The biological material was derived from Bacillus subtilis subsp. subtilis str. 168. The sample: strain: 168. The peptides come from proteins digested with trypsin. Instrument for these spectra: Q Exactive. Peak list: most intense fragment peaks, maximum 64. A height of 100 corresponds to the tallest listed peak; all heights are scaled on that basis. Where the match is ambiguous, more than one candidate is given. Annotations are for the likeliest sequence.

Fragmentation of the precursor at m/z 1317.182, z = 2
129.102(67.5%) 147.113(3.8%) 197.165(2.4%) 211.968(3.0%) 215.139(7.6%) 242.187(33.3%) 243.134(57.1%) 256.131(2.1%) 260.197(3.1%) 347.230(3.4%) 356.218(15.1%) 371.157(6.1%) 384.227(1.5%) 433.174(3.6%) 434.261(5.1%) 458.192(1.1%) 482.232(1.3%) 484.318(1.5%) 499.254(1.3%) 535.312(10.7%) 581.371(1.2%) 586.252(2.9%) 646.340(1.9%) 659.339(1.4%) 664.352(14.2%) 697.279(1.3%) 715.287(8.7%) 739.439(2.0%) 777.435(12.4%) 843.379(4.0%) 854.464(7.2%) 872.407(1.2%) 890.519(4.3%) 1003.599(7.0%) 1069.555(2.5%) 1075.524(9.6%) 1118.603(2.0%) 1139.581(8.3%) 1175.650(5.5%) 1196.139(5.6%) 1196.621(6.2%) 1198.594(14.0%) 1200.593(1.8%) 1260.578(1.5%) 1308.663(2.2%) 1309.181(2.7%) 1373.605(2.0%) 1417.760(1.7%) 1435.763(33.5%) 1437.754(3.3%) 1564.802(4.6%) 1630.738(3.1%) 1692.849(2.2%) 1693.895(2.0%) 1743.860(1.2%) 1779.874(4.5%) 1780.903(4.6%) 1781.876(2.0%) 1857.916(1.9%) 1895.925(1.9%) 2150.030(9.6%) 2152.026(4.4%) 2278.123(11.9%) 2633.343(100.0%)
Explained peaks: 147.11 is y1 +K | 260.20 is y2 +L | 347.23 is y3 +S | 434.26 is y4 +S | 535.31 is y5 +T | 664.35 is y6 +E | 777.44 is y7 +I | 890.52 is y8 +I | 1003.60 is y9 +L | 1175.65 is y11 +GD | 1435.76 is y13 +PY | 1564.80 is y14 +E | 1692.85 is y16 +GA | 1779.87 is y17 +S | 2150.03 is y21 | 1075.52 is y21^2+ | 2278.12 is y22 +K | 1139.58 is y22^2+ | 1196.14 is y23^2+ +I | 243.13 is b2 +LE | 356.22 is b3 +I | 484.32 is b4 +K | 581.37 is b5 +P | 739.44 is b7 +SA | 854.46 is b8 +D | 1069.56 is b11 +SGA | 1198.59 is b12 +E | 1630.74 is b16 | 1743.86 is b17 +L | 129.10 is y1-H2O | 242.19 is y2-H2O | 646.34 is y6-H2O | 1417.76 is y13-H2O | 215.14 is a2 | 1308.66 is parent-NH3^2+ | 2633.34 is parent | 256.13 is internal-PSA | 371.16 is internal-PSAD | 384.23 is internal-KPSA | 433.17 is internal-PYGD | 458.19 is internal-PSADS | 659.34 is internal-PYGDLI
Proposed peptide: LEIKPSADSGAEPYGDLIIETSSLK - 99%
Intensity explained: 89% | Bond coverage: 19 of 24 | Source protein: 3-phosphoshikimate 1-carboxyvinyltransferase (aroA, P20691) | Protein positions: 274-298 | Taxon: Bacillus subtilis